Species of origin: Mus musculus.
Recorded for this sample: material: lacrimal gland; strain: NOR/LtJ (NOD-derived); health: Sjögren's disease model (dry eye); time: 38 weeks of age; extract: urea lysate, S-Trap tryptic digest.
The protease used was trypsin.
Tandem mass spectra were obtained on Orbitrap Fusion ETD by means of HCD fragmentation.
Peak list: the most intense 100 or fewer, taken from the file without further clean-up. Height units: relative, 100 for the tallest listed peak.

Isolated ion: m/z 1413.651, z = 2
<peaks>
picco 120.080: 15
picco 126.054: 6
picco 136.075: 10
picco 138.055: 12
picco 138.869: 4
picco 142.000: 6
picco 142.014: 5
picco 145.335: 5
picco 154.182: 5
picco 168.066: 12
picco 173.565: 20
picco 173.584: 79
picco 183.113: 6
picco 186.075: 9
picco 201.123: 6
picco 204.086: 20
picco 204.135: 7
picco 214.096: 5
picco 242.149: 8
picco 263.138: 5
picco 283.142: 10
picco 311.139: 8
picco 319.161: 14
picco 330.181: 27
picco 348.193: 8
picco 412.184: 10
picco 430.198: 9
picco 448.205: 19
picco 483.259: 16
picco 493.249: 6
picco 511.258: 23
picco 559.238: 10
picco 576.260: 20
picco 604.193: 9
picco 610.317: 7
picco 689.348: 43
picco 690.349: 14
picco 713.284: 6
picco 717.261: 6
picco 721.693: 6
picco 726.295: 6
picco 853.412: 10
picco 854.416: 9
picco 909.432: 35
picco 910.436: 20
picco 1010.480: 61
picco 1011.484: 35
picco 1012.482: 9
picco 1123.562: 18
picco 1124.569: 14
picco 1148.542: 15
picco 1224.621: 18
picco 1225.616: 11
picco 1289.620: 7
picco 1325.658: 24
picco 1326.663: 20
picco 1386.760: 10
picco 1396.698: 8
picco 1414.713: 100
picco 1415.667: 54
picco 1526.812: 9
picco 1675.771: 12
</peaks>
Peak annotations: 204.135 [y2 +GK], 319.161 [y3 +D], 448.205 [y4 +E], 576.260 [y5 +Q], 689.348 [y6 +L], 909.432 [y8 +GY], 1010.480 [y9 +T], 1123.562 [y10 +I], 1224.621 [y11 +T], 1325.658 [y12 +T], 201.123 [b2 +VT], 348.193 [b3 +F], 511.258 [b4 +Y], 610.317 [b5 +V], 853.412 [b7 +NE], 430.198 [y4-H2O], 559.238 [y5-NH3], 183.113 [b2-H2O], 330.181 [b3-H2O], 493.249 [b4-H2O], 483.259 [a4], 242.149 [internal LQ], 263.138 [internal YV], 283.142 [internal FY-CO], 311.139 [internal FY], 412.184 [internal TFY], 120.080 [immonium F], 136.075 [immonium Y], 690.349 [y6+i], 854.416 [b7+i], 910.436 [y8+i], 1011.484 [y9+i], 1012.482 [y9+2i], 1124.569 [y10+i], 1225.616 [y11+i], 1326.663 [y12+i]
Suggested sequence: VTFYVNENGQC(mmts)SLTTITGYLQEDGK
ID confidence: 99%
Mods: methylthio (MMTS) blocking on C11; Elemental formula: C122H188N30O43S2; Monoisotopic mass: 2825.2888 Da; Taxon: Mus musculus; Precursor neutral mass: 2825.287 Da; Stretches of unproven order: V1-T2, N6-E7, N8-L13, G18-Y19, G24-K25